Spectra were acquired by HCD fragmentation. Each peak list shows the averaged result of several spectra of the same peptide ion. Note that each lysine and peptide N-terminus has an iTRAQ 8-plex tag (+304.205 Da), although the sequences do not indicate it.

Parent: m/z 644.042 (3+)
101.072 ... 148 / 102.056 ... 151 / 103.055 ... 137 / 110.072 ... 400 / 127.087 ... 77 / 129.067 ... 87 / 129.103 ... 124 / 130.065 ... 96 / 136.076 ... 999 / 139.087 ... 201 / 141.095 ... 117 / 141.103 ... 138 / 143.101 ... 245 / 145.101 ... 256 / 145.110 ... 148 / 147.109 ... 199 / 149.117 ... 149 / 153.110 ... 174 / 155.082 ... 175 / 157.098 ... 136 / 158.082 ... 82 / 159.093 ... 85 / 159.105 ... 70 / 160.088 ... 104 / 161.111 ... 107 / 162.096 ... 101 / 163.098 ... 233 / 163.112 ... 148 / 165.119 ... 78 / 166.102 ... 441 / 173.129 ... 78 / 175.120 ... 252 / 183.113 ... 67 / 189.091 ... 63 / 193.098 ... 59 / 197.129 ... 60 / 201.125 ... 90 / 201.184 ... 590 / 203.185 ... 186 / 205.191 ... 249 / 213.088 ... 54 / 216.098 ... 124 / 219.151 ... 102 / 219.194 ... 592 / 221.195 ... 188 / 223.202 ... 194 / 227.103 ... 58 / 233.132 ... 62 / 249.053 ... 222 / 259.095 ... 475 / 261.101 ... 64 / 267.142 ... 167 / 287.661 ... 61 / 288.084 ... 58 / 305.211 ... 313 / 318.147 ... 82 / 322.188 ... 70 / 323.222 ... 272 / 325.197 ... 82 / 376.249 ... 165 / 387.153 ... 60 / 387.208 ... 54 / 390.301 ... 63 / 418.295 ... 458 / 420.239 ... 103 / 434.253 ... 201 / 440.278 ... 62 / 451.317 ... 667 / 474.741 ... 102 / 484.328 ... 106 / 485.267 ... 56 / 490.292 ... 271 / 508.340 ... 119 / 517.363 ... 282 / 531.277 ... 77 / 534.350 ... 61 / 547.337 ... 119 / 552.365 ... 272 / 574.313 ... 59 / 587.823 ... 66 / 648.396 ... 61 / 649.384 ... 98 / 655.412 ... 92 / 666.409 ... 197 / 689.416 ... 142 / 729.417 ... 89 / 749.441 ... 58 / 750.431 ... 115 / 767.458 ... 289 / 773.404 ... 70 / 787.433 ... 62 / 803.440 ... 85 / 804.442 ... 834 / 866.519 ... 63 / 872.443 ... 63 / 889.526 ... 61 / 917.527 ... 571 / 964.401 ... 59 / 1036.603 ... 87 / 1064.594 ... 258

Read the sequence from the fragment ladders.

The precursor m/z of 644.042 at charge 3+ translates to a neutral mass of 1929.104 Da.

For the y series, read from the C-terminus and start from water plus a proton (19.018):
y1 451.317: +432.299 = K(+304.21)
y2 552.365: +101.048 = T
y3 666.409: +114.044 = N
y4 767.458: +101.049 = T
y5 866.519: +99.061 = V
Gap from the last y ion to MH+: 1063.59 = residues left unassigned

b series, reading in from the N-terminus, initial value a proton (1.007):
b1 418.295: +417.288 = L/I with the terminal +304.21
b2 517.363: +99.068 = V
b4 689.416: +172.053 = possibly D + G
b5 804.442: +115.026 = D
b6 917.527: +113.085 = L/I
b7 1064.594: +147.067 = F

That gives LV(172.053 Da)DLFVTNTK; these steps do not settle the rest. Each L may be isoleucine.

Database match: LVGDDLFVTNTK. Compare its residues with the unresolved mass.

172.053: GD, 172.048 by calculation
Total: 1929.103 Da calculated, 1929.104 Da from the precursor.

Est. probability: 99%
Peak identities: 451.32: y1, 552.37: y2, 666.41: y3, 767.46: y4, 866.52: y5, 418.30: b1, 517.36: b2, 689.42: b4, 804.44: b5, 917.53: b6, 1064.59: b7, 534.35: y2-H2O, 648.40: y3-H2O, 649.38: y3-NH3, 325.20: y3-NH3^2, 749.44: y4-H2O, 750.43: y4-NH3, 390.30: a1, 889.53: a6, 1036.60: a7, 288.08: int. GDD, 387.15: int. VGDD, 305.21: tag ion